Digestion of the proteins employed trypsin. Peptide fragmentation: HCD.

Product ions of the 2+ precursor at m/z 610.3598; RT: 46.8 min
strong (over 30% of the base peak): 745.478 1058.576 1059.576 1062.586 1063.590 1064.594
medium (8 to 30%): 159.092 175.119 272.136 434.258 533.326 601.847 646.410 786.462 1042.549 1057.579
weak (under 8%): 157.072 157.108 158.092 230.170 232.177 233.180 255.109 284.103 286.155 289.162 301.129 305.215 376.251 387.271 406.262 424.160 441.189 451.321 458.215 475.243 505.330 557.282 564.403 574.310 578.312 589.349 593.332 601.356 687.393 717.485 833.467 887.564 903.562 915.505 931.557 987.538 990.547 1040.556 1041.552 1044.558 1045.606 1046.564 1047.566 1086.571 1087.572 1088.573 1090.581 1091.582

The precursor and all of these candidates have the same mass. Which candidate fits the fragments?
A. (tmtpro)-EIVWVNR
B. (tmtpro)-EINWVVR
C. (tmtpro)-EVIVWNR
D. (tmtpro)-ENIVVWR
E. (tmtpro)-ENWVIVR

(tmtpro)-EVIVWNR, option C.

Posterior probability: 99%
Interpreted peaks: y1 at 175.119, y2 at 289.162, y3 at 475.243, y4 at 574.310, y5 at 687.393, y6 at 786.462, b1 at 434.258, b2 at 533.326, b3 at 646.410, b4 at 745.478, b5 at 931.557, b6 at 1045.606, y1-H2O at 157.108, y1-NH3 at 158.092, y2-NH3 at 272.136, y3-NH3 at 458.215, y4-NH3 at 557.282, a1 at 406.262, a2 at 505.330, a4 at 717.485, a5 at 903.562, precursor-H2O²⁺ at 601.356, precursor-NH3²⁺ at 601.847, imm W at 159.092, whole tag at 305.215